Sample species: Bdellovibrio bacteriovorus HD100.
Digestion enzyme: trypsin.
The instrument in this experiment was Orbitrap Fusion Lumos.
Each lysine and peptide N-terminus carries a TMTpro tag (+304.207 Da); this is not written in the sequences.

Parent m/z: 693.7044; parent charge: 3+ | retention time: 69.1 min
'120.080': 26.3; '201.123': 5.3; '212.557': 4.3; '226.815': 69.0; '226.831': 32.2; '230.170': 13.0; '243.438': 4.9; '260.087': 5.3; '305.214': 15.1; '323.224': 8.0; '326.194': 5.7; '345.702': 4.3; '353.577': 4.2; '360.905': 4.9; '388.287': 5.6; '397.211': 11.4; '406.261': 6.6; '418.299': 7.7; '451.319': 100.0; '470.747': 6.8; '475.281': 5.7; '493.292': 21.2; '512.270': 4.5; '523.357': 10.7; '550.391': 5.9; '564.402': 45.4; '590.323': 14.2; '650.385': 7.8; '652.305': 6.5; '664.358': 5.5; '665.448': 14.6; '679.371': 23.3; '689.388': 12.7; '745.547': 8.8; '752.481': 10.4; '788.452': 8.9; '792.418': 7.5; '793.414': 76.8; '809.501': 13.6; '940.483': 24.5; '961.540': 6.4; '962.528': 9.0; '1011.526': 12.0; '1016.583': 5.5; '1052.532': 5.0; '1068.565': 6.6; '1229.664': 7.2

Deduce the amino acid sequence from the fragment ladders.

The precursor ion at m/z 693.7044 carries charge 3+, so its neutral mass is 2078.091 Da.

Reading the y ions from the C-terminus, with water plus a proton (19.018) as the start:
y1 451.319: +432.301 = K(+304.21)
y2 564.402: +113.083 = L/I
y3 665.448: +101.046 = T
y4 752.481: +87.033 = S
y5 809.501: +57.020 = G
MH+ exceeds the last y ion by 1269.60, corresponding to a gap that this step does not resolve

With a proton (1.007) as the starting point, the b ladder from the N-terminus reads:
b1 406.261: +405.254 = T with the terminal +304.21
b2 493.292: +87.031 = S
b3 679.371: +186.079 = W
b4 793.414: +114.043 = N
b5 940.483: +147.069 = F
b6 1011.526: +71.043 = A

Between the cleavages of b 1011.526 and y 809.501, by the precursor mass: 259.08 = a gap that this step does not resolve

So far the sequence reads TSWNFA{259.08}GSTLK, with masses in place of the unread parts. I and L are not distinguished.

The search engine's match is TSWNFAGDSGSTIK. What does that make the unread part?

GDS accounts for the 259.08 gap (calc. 259.080).
Total: 2078.093 Da calculated, 2078.091 Da from the precursor.

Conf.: confident, 99%
Annotated peaks:
  120.080 immonium F
  260.087 internal GDS
  305.214 cleaved tag
  406.261 b1
  451.319 y1
  475.281 b2-H2O
  493.292 b2
  564.402 y2
  665.448 y3
  679.371 b3
  752.481 y4
  793.414 b4
  809.501 y5
  940.483 b5
  1011.526 b6